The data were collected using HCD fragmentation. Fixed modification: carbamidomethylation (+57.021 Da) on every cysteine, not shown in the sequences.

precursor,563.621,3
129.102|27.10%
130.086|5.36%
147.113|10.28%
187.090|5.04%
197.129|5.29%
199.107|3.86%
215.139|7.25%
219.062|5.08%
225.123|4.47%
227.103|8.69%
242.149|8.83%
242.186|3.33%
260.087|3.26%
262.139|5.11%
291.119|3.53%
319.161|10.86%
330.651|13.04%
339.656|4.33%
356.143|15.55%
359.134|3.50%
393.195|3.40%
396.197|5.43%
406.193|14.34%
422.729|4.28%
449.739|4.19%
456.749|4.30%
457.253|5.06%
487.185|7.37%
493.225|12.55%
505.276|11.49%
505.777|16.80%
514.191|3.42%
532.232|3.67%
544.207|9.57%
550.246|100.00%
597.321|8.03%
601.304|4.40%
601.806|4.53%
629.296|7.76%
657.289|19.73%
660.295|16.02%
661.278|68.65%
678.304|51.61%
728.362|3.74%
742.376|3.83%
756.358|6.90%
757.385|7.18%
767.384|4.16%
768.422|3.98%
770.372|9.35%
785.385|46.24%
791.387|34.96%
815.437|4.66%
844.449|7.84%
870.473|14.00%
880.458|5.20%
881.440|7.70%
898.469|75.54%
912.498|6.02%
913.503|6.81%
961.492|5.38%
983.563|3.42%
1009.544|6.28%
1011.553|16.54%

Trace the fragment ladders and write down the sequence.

Converting the precursor at m/z 563.621 (3+) to neutral mass gives 1687.841 Da.

y series, read from the C-terminus, starting from water plus a proton (19.018):
y1 147.113: +128.095 = K
y2 262.139: +115.026 = D
y3 319.161: +57.022 = G
y4 406.193: +87.032 = S
y5 493.225: +87.032 = S
y6 550.246: +57.021 = G
y7 678.304: +128.058 = Q
y8 791.387: +113.083 = L/I
y10 961.492: +170.105 = perhaps A + V, or G + L/I (order unknown)
Interval from the last y ion to the full peptide (MH+): 727.36 = an unassigned stretch

Stepping through the b ions from the N-terminus, beginning from a proton (1.007):
b2 242.186: +241.179 = perhaps K + L/I (order unknown)
b? 597.321: +355.135 = an unassigned stretch
b? 728.362: +131.041 = M
b? 785.385: +57.023 = G
b? 898.469: +113.084 = L/I
b? 1011.553: +113.084 = L/I

Together the steps give (241.179 Da)(355.135 Da)MGLLQGSSGDK, with each open stretch written as its mass. Mass does not tell L from I, so L stands for either.

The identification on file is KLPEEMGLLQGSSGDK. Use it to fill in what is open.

- KL: calculated 241.179, observed 241.179
- PEE: calculated 355.138, observed 355.135
The whole peptide comes to 1687.845 Da, against 1687.841 measured.

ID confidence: 0.99
Marked peaks:
- 129.102: y1-H2O
- 130.086: y1-NH3
- 147.113: y1
- 199.107: PE-CO internal
- 227.103: PE internal
- 242.149: LQ internal
- 242.186: b2
- 260.087: SGD internal
- 262.139: y2
- 319.161: y3
- 330.651: y7-H2O++
- 339.656: y7++
- 356.143: PEE internal
- 393.195: b7++
- 396.197: y8++
- 406.193: y4
- 449.739: b8++
- 487.185: PEEM internal
- 493.225: y5
- 532.232: y6-H2O
- 544.207: PEEMG internal
- 550.246: y6
- 597.321: b5
- 657.289: PEEMGL internal
- 660.295: y7-H2O
- 661.278: y7-NH3
- 678.304: y7
- 728.362: b6
- 757.385: a7
- 785.385: b7
- 791.387: y8
- 870.473: a8
- 880.458: b8-H2O
- 881.440: b8-NH3
- 898.469: b8
- 961.492: y10
- 983.563: a9
- 1011.553: b9